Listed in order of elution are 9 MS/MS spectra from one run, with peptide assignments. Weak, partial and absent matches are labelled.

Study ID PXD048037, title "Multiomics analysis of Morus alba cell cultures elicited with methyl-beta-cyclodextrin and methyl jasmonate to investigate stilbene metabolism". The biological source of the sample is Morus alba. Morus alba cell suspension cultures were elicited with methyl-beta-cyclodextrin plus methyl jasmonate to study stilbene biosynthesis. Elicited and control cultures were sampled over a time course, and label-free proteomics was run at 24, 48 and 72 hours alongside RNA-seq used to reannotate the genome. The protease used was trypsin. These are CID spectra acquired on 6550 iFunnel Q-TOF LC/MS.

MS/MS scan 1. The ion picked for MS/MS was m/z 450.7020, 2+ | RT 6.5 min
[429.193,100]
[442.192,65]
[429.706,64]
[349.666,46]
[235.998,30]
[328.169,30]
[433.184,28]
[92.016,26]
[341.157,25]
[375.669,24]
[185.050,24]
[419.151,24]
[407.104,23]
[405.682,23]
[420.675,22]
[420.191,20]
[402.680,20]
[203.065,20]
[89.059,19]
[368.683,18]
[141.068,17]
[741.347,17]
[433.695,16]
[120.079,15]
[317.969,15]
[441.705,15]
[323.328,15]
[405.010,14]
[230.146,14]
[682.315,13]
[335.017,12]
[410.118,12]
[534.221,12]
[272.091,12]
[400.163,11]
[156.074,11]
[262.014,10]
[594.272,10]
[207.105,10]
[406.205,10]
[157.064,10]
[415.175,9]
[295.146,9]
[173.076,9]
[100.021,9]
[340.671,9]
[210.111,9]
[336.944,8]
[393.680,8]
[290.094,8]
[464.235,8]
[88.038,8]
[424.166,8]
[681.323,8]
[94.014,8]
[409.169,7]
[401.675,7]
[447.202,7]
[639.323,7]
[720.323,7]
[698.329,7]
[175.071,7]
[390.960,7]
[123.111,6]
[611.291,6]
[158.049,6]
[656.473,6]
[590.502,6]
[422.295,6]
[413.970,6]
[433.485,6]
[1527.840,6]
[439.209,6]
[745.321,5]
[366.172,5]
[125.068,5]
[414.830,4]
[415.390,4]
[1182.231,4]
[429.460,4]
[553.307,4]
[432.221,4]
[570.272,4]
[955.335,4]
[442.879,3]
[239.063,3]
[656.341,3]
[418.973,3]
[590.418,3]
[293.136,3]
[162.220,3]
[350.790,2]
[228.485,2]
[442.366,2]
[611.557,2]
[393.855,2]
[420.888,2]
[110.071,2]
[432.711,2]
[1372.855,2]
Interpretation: DSSFK[Carbamyl]HH
Estimated confidence: strong
Elemental formula: C38H53N13O13; Matched intensity: 27%
Interpreted peaks: 88.04 = a(1); 110.07 = imm. H; 120.08 = imm. F; 156.07 = y(1); 175.07 = a(2); 203.07 = b(2); 272.09 = b(3)-H2O; 290.09 = b(3); 293.14 = y(2); 340.67 = y(5)-H2O++; 341.16 = y(5)-NH3++; 349.67 = y(5)++; 406.21 = internal-SFK[Carbamyl]; 419.15 = b(4)-H2O; 441.71 = precursor-H2O++; 442.19 = precursor-NH3++; 447.20 = y(3)-NH3; 464.24 = y(3); 594.27 = y(4)-NH3; 611.29 = y(4); 681.32 = y(5)-NH3; 698.33 = y(5); 745.32 = b(6)

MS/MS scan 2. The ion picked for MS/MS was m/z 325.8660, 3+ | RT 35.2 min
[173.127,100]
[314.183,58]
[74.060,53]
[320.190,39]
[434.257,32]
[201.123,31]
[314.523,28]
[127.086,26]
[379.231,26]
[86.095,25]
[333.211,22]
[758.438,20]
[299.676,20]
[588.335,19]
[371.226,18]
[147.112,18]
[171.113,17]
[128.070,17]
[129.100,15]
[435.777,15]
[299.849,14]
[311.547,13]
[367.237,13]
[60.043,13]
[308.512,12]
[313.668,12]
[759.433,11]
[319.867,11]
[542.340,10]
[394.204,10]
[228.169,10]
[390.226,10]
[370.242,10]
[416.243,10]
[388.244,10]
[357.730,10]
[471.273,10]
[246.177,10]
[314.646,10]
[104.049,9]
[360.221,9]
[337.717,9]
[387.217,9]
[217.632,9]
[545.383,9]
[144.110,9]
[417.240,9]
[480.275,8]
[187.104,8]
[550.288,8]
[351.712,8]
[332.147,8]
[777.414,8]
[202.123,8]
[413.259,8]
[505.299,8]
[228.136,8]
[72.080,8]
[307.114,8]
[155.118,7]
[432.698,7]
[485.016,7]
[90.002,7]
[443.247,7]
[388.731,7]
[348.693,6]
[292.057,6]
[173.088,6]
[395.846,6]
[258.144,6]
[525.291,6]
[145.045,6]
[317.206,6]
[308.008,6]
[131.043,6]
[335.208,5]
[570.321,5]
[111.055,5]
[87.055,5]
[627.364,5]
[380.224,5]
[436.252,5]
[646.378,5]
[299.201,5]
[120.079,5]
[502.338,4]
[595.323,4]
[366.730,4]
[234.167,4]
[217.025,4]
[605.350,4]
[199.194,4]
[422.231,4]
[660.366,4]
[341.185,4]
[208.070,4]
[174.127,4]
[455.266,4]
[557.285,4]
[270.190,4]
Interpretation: SLGLK[Carbamyl]TSVK
Estimated confidence: strong
Elemental formula: C42H78N12O14; Matched intensity: 47%
Interpreted peaks: 60.04 = a(1); 72.08 = imm. V; 74.06 = y(1)++; 86.10 = imm. L/I; 129.10 = y(1)-H2O; 147.11 = y(1); 171.11 = internal-LG; 173.13 = a(2); 201.12 = b(2); 217.63 = y(4)++; 228.17 = y(2)-H2O; 246.18 = y(2); 258.14 = b(3); 319.87 = precursor-H2O+++; 320.19 = precursor-NH3+++; 333.21 = y(3); 371.23 = b(4); 379.23 = y(7)-H2O++; 388.24 = y(7)++; 416.24 = y(4)-H2O; 417.24 = y(4)-NH3; 434.26 = y(4); 435.78 = y(8)-H2O++; 525.29 = b(5)-NH3; 588.34 = y(5)-NH3; 605.35 = y(5); 758.44 = y(7)-NH3

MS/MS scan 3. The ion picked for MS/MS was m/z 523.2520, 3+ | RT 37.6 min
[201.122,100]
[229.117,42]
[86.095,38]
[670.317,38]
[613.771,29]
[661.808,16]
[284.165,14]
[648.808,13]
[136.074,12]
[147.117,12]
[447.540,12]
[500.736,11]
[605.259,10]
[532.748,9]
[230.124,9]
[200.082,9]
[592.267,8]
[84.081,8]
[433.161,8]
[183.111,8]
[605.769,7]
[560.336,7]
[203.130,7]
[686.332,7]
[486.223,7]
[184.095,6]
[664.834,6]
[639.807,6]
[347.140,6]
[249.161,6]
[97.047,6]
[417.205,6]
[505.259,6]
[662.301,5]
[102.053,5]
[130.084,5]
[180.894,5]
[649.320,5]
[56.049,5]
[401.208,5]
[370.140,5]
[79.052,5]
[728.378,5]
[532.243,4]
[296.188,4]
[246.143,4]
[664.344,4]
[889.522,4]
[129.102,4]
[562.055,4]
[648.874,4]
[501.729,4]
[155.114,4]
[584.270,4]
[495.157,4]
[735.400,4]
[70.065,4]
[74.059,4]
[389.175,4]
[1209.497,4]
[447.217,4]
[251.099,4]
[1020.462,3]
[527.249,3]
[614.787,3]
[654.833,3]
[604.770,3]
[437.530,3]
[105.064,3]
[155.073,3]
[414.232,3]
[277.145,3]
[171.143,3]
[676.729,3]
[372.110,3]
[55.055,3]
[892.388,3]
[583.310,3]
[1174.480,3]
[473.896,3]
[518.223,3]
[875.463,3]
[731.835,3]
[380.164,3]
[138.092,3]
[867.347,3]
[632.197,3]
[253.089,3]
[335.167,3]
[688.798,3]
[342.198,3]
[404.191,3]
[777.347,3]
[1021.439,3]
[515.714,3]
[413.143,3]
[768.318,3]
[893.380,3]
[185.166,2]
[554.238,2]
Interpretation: DLLYK[Carbamyl]DYQSDHK
Estimated confidence: strong
Elemental formula: C69H102N18O24; Matched intensity: 51%
Interpreted peaks: 74.06 = y(1)++; 84.08 = imm. K-NH3; 86.10 = imm. L/I; 129.10 = y(1)-H2O; 130.08 = y(1)-NH3; 136.07 = imm. Y; 201.12 = a(2); 229.12 = b(2); 253.09 = internal-DH; 284.17 = y(2); 335.17 = internal-YK[Carbamyl]; 342.20 = b(3); 389.18 = y(6)++; 486.22 = y(4); 505.26 = b(4); 532.24 = y(8)++; 532.75 = b(8)-H2O++; 604.77 = y(9)-H2O++; 605.26 = y(9)-NH3++; 613.77 = y(9)++; 661.81 = y(10)-NH3++; 670.32 = y(10)++; 777.35 = y(6); 892.39 = y(7); 1209.50 = y(9)-NH3

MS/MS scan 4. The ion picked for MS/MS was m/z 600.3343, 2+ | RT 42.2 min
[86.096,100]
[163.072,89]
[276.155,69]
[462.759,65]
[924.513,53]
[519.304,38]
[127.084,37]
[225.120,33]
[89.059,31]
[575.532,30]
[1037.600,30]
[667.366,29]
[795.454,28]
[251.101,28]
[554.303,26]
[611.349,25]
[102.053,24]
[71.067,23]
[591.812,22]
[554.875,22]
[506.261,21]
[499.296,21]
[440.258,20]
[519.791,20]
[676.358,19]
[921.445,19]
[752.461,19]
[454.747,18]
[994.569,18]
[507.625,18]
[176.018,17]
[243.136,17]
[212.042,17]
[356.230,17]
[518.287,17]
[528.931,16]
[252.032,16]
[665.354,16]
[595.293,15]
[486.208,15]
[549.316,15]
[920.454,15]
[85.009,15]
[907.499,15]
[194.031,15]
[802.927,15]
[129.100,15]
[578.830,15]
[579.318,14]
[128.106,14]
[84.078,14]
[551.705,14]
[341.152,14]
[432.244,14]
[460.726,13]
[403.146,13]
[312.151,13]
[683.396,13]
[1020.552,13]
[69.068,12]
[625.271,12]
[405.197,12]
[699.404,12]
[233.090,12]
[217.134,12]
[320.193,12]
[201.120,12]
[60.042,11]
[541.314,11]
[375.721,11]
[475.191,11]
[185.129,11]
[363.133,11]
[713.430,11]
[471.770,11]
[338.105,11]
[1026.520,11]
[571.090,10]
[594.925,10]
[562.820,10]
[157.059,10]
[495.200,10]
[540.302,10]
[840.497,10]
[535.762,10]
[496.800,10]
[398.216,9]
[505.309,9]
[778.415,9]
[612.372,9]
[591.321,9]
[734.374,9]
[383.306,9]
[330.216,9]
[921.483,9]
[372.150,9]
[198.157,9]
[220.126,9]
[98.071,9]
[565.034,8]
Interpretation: KPDVK[Carbamyl]AIEISG
Estimated confidence: strong
Elemental formula: C52H90N14O18; Matched intensity: 35%
Interpreted peaks: 86.10 = imm. L/I; 163.07 = y(2); 198.16 = a(2); 276.16 = y(3); 356.23 = internal-K[Carbamyl]AI; 405.20 = y(4); 440.26 = b(4); 462.76 = b(8)++; 518.29 = y(5); 519.30 = b(9)++; 554.30 = b(10)-NH3++; 562.82 = b(10)++; 591.32 = precursor-H2O++; 591.81 = precursor-NH3++; 611.35 = b(5); 665.35 = b(6)-NH3; 907.50 = b(8)-NH3; 924.51 = b(8); 1037.60 = b(9)

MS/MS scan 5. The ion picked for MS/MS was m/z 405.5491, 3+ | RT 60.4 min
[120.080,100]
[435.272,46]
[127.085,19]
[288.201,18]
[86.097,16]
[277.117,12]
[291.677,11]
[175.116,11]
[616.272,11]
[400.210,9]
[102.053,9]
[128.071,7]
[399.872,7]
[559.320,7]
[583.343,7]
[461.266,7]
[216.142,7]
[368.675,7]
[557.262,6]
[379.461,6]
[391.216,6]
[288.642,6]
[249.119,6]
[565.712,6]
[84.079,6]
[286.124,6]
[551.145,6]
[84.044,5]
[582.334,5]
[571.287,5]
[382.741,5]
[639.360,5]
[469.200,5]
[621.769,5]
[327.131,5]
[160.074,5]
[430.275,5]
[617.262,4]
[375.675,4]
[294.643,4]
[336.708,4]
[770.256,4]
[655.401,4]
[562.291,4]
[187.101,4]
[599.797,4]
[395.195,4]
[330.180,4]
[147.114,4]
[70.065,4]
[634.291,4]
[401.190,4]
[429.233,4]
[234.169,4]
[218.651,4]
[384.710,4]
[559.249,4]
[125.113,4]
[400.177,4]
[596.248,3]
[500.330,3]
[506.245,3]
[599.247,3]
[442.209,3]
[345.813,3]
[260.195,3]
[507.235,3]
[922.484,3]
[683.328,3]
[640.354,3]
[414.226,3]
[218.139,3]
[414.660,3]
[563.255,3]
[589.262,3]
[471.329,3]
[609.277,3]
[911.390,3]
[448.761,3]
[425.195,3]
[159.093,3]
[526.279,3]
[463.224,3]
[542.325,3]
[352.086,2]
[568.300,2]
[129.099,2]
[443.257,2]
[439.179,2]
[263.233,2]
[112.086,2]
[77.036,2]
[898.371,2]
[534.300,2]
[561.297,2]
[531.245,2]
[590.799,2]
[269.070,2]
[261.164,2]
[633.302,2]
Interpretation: FEQK[Carbamyl]GFFLR
Estimated confidence: strong
Elemental formula: C58H83N15O14; Matched intensity: 47%
Interpreted peaks: 84.04 = imm. E-H2O; 86.10 = imm. L/I; 102.05 = imm. E; 112.09 = imm. R-NH3; 120.08 = imm. F; 175.12 = y(1); 218.14 = y(3)++; 249.12 = a(2); 277.12 = b(2); 288.20 = y(2); 288.64 = b(4)++; 291.68 = y(4)++; 399.87 = precursor-NH3+++; 400.21 = precursor-NH3+++ isotope; 435.27 = y(3); 559.25 = b(4)-NH3; 582.33 = y(4); 616.27 = b(5)-NH3; 633.30 = b(5); 639.36 = y(5)

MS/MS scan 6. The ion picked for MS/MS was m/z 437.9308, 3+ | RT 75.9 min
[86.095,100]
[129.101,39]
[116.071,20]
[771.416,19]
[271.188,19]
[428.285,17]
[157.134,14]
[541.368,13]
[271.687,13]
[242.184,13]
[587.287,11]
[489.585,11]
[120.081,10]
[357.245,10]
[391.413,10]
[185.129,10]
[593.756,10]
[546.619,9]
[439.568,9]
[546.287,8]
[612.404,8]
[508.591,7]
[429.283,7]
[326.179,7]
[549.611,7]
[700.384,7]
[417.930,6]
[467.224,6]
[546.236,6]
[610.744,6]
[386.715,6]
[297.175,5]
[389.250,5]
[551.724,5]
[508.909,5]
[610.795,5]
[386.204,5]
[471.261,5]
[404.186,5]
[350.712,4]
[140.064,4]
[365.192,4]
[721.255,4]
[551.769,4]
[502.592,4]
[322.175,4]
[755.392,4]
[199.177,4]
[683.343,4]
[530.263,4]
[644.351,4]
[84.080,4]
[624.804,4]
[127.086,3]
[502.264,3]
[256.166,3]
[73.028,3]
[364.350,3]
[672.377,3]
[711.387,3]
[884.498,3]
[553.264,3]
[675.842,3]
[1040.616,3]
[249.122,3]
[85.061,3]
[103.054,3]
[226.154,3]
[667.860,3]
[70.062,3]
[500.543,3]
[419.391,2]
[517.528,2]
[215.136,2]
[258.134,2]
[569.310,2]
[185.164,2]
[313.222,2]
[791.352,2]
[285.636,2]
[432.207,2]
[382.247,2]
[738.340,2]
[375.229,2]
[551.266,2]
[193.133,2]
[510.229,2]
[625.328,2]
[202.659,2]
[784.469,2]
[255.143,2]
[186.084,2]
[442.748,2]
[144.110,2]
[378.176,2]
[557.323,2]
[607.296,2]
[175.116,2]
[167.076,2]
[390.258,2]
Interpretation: [Carbamyl]-NPKFGLAIALKP
Estimated confidence: weak
Competing matches: NPK[Carbamyl]FGLAIALKP (very weak)
The site of the modification is ambiguous.
Interpreted peaks for the leading candidate: 70.06 = imm. P; 84.08 = imm. K-NH3; 86.10 = imm. L/I; 116.07 = y(1); 120.08 = imm. F; 157.13 = internal-LA-CO; 185.13 = internal-LA; 226.15 = y(2)-H2O; 242.18 = internal-LK; 256.17 = internal-AIA; 271.19 = y(5)++; 285.64 = b(5)-NH3++; 313.22 = internal-ALK; 357.25 = y(3); 365.19 = b(3)-H2O; 386.20 = b(7)++; 428.29 = y(4); 442.75 = b(8)++; 530.26 = b(4); 541.37 = y(5); 587.29 = b(5); 612.40 = y(6); 672.38 = a(6); 683.34 = b(6)-NH3; 700.38 = b(6); 771.42 = b(7); 884.50 = b(8)

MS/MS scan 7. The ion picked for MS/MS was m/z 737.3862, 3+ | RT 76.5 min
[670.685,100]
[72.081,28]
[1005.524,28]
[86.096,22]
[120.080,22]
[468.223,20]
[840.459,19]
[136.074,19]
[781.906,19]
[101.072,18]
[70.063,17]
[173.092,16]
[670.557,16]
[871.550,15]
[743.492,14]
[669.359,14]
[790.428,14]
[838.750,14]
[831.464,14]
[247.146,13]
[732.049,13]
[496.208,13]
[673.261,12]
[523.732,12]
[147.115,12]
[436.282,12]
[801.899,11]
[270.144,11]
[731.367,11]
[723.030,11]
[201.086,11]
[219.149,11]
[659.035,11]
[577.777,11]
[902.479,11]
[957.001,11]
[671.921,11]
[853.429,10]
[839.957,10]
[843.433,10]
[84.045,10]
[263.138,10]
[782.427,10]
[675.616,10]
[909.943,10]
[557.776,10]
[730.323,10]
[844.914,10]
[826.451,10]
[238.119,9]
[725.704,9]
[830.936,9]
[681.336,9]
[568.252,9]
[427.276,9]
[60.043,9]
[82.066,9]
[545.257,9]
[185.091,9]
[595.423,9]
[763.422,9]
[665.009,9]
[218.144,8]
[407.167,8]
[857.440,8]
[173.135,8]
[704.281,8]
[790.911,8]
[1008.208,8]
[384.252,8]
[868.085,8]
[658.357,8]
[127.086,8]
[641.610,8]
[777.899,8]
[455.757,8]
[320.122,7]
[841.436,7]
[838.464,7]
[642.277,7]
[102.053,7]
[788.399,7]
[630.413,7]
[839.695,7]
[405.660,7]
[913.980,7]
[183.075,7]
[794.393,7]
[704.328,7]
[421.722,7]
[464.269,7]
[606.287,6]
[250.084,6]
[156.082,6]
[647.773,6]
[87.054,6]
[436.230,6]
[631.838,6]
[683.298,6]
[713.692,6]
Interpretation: EAPSFVEQATEQQILVTGIK with a sodium ion in place of a proton (+21.982 Da) (unlocalised)
Estimated confidence: very weak
Interpreted peaks: 60.04 = imm. S; 70.06 = imm. P; 72.08 = imm. V; 84.05 = imm. E-H2O; 86.10 = imm. L/I; 101.07 = imm. Q; 102.05 = a(1); 120.08 = imm. F; 147.12 = y(1); 173.09 = a(2); 183.08 = b(2)-H2O; 201.09 = b(2); 270.14 = a(3); 427.28 = y(8)-H2O++; 436.28 = y(8)++; 630.41 = y(6); 670.69 = y(18)+++; 731.37 = precursor-H2O+++; 743.49 = y(7); 781.91 = y(14)-NH3++; 790.43 = y(14)++; 830.94 = y(15)-H2O++; 839.96 = y(15)++; 840.46 = y(15)++ isotope; 871.55 = y(8); 957.00 = y(17)++; 1005.52 = y(18)++

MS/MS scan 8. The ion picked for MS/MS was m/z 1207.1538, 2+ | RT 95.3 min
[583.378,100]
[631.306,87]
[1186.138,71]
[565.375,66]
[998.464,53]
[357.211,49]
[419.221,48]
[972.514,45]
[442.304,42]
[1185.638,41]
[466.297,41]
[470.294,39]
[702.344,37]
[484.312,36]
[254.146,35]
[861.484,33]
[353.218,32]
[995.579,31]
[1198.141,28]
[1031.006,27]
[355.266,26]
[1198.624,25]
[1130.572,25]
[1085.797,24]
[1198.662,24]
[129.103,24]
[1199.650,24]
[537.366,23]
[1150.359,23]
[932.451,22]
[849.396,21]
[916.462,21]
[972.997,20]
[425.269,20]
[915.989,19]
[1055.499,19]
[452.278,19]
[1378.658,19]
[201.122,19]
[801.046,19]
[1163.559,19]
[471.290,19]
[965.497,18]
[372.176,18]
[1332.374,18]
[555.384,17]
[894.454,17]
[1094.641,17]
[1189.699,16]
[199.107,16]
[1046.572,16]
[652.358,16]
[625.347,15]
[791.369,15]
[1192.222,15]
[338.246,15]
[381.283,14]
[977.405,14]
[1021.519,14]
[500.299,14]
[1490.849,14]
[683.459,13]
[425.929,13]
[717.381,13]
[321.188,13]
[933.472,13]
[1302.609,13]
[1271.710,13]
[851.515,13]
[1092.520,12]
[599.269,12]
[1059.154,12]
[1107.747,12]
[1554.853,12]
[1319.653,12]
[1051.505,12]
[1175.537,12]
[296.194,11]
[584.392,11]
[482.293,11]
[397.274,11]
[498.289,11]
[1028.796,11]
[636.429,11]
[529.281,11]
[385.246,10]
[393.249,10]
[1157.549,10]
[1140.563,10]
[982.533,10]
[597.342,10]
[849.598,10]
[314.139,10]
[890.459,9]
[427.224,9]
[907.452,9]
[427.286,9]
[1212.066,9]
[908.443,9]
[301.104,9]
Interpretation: not identified

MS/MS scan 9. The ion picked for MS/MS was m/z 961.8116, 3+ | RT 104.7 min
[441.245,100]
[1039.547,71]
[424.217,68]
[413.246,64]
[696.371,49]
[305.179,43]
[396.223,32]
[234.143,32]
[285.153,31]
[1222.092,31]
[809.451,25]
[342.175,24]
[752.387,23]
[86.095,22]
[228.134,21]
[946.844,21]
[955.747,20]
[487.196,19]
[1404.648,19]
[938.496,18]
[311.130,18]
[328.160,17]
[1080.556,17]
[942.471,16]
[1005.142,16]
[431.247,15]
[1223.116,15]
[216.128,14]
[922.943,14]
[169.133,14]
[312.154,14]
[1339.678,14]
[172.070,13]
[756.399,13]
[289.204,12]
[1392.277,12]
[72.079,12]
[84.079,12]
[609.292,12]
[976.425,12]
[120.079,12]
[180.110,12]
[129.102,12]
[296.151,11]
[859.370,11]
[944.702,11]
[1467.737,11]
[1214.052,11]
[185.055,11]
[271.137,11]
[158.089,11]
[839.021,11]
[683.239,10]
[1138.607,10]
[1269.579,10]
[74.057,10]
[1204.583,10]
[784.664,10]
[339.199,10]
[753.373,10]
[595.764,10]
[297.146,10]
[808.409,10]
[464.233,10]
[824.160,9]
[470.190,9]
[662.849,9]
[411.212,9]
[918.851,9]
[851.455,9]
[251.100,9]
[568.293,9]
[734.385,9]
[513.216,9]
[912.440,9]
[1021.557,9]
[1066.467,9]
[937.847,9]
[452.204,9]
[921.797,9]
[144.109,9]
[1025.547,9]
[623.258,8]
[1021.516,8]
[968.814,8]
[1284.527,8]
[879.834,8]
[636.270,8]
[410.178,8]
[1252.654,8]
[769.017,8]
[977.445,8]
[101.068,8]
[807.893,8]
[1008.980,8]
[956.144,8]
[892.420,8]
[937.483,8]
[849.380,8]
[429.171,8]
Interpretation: LNGVPDVVEC[Carbamidomethyl]SFVQSNVTELPFFASK
Estimated confidence: strong
Elemental formula: C130H199N31O41S; Matched intensity: 31%
Interpreted peaks: 72.08 = imm. V; 84.08 = imm. K-NH3; 86.10 = imm. L/I; 120.08 = imm. F; 129.10 = y(1)-H2O; 228.13 = b(2); 234.14 = y(2); 271.14 = internal-NGV; 285.15 = b(3); 305.18 = y(3); 312.15 = internal-VPD; 396.22 = y(7)-H2O++; 696.37 = y(6); 734.39 = y(13)++; 809.45 = y(7); 938.50 = y(8); 956.14 = precursor-NH3+++; 1021.52 = y(9)-H2O; 1039.55 = y(9); 1066.47 = b(10)-NH3; 1138.61 = y(10); 1252.65 = y(11); 1339.68 = y(12); 1467.74 = y(13)